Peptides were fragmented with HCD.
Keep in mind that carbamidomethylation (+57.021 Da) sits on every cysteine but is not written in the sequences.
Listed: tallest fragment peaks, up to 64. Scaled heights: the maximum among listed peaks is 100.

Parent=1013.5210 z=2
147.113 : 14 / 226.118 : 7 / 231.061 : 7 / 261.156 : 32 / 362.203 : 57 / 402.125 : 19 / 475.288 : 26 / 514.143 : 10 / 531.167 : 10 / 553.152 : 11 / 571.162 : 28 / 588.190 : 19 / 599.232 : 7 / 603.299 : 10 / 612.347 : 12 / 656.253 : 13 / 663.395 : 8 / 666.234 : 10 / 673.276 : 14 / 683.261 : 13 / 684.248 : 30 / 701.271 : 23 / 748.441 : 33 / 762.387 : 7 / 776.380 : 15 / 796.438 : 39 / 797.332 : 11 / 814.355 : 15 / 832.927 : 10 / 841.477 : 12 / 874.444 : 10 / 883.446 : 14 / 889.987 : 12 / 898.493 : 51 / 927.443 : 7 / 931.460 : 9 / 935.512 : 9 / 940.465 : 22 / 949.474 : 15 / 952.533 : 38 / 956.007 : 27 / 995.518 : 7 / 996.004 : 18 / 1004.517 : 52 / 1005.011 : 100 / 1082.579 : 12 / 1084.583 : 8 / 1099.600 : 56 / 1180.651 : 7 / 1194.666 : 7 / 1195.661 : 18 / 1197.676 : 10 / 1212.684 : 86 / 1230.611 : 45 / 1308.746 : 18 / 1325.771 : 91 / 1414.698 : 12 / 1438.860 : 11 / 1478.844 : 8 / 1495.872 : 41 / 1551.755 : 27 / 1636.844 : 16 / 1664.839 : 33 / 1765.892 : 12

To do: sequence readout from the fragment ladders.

The precursor has m/z 1013.5210 and charge 2+, which gives a neutral mass of 2025.027 Da.

From a start of water plus a proton (19.018), the y ions read from the C-terminal end:
y1 147.113: +128.095 = K
y2 261.156: +114.043 = N
y3 362.203: +101.047 = T
y4 475.288: +113.085 = L/I
y5 612.347: +137.059 = H
y7 796.438: +184.091 = maybe P + S; order not shown
y8 952.533: +156.095 = R
y9 1099.600: +147.067 = F
y10 1212.684: +113.084 = L/I
y11 1325.771: +113.087 = L/I
y12 1438.860: +113.089 = L/I
y13 1495.872: +57.012 = G
From the last y ion to the intact peptide (MH+): 530.16 = residues not identified by this step

For the b series, read from the N-terminus and start from a proton (1.007):
b2 231.061: +230.054 = a gap consistent with D + D
b4 402.125: +171.064 = maybe G + N; order not shown
b5 531.167: +129.042 = E
b6 588.190: +57.023 = G
b7 701.271: +113.081 = L/I
b8 814.355: +113.084 = L/I
b9 927.443: +113.088 = L/I
b11 1230.611: +303.168 = maybe F + R; order not shown
b13 1414.698: +184.087 = maybe P + S; order not shown
b14 1551.755: +137.057 = H
b15 1664.839: +113.084 = L/I
b16 1765.892: +101.053 = T
Final b -> MH+ less water: 242.13 = maybe E + L/I, or K + N; order not shown

What the steps support is <230.054><171.064>EGLLLFR<184.087>HLTNK; they leave the rest open. L stands for leucine or isoleucine, which have the same mass.

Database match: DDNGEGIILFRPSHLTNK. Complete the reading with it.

230.054: DD, 230.054 by calculation
171.064: NG, 171.064 by calculation
184.087: PS, 184.085 by calculation
Its calculated mass is 2025.028 Da, and the precursor gives 2025.027.

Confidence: 99%
Annotation:
* 147.113 = y(1)
* 231.061 = b(2)
* 261.156 = y(2)
* 362.203 = y(3)
* 402.125 = b(4)
* 475.288 = y(4)
* 514.143 = b(5)-NH3
* 531.167 = b(5)
* 571.162 = b(6)-NH3
* 588.190 = b(6)
* 612.347 = y(5)
* 673.276 = a(7)
* 683.261 = b(7)-H2O
* 684.248 = b(7)-NH3
* 701.271 = b(7)
* 748.441 = y(13)^2
* 776.380 = b(14)^2
* 796.438 = y(7)
* 797.332 = b(8)-NH3
* 814.355 = b(8)
* 832.927 = b(15)^2
* 841.477 = y(15)^2
* 874.444 = b(16)-H2O^2
* 883.446 = b(16)^2
* 889.987 = y(16)-NH3^2
* 898.493 = y(16)^2
* 927.443 = b(9)
* 931.460 = b(17)-H2O^2
* 935.512 = y(8)-NH3
* 940.465 = b(17)^2
* 952.533 = y(8)
* 956.007 = y(17)^2
* 1004.517 = precursor-H2O^2
* 1005.011 = precursor-NH3^2
* 1082.579 = y(9)-NH3
* 1099.600 = y(9)
* 1194.666 = y(10)-H2O
* 1195.661 = y(10)-NH3
* 1212.684 = y(10)
* 1230.611 = b(11)
* 1308.746 = y(11)-NH3
* 1325.771 = y(11)
* 1414.698 = b(13)
* 1438.860 = y(12)
* 1478.844 = y(13)-NH3
* 1495.872 = y(13)
* 1551.755 = b(14)
* 1636.844 = a(15)
* 1664.839 = b(15)
* 1765.892 = b(16)